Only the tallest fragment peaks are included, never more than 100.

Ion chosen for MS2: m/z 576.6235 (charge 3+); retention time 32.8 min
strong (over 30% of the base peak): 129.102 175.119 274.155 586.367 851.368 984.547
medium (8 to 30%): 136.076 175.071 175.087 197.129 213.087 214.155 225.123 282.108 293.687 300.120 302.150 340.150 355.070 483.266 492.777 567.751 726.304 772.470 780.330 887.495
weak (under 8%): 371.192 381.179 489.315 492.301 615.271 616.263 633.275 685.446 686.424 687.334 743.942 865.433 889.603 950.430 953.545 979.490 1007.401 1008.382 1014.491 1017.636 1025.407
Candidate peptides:
  QLDSDGQPDSVPSVKR: 99%
Modifications: none
Elemental formula: C71H118N22O28
Calculated monoisotopic mass: 1726.8486 Da
Precursor error: +0.0 ppm
Explained intensity: 54%
Cleavages seen: 7 of 15
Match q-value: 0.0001
Organism: Mus musculus
Stretches of unproven order: Q1-G6, S10-V11, S13-K15
Peak assignments: y1 at 175.119, int VP at 197.129, int PD at 213.087, a2 at 214.155, b2-NH3 at 225.123, int PDS-H2O at 282.108, y5(2+) at 293.687, int PDS at 300.120, b3-NH3 at 340.150, int SVPS at 371.192, y4 at 489.315, y9(2+) at 492.777, y5 at 586.367, b6 at 616.263, b7-H2O at 726.304, y7 at 772.470, y8 at 887.495, y9 at 984.547

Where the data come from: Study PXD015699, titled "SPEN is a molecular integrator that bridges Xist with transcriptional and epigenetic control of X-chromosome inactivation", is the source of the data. The biological source of the sample is Mus musculus. Peptides were produced with trypsin as the protease. The fragmentation method was HCD, and the measurements were made on Q Exactive HF-X.